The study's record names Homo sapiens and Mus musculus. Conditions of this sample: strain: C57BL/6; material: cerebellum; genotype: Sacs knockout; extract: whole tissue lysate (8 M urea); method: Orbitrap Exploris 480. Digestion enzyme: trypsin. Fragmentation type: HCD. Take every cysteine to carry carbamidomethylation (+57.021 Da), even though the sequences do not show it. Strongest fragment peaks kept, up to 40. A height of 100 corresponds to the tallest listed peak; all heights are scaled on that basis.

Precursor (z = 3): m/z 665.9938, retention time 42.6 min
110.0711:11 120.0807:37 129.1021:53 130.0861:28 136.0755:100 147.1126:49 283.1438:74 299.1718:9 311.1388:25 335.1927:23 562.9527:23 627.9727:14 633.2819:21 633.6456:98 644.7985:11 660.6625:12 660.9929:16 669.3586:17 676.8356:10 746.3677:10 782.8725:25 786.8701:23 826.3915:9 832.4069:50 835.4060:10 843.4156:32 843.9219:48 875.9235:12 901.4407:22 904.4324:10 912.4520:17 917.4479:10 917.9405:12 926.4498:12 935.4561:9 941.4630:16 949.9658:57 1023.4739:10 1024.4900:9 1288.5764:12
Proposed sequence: YFLGQVHQNYIGNDAEK (highly likely, 90%)
Formula: C90H130N24O28; Monoisotopic mass: 1994.9486 Da; Precursor mass error: +5.5 ppm; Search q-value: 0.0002; Order not shown by the fragments: Y1-F2, G4-V6, H7-Q8, N9-Y10, G12-E16
Matched peaks: 147.1126 (y1); 633.2819 (y6); 746.3677 (y7); 1023.4739 (y9); 644.7985 (y11^2); 786.8701 (y14^2); 843.4156 (y15^2); 311.1388 (b2); 129.1021 (y1-H2O); 130.0861 (y1-NH3); 283.1438 (a2); 299.1718 (int(LGQ)); 110.0711 (immonium H); 120.0807 (immonium F); 136.0755 (immonium Y); 843.9219 (y15^2 isotope)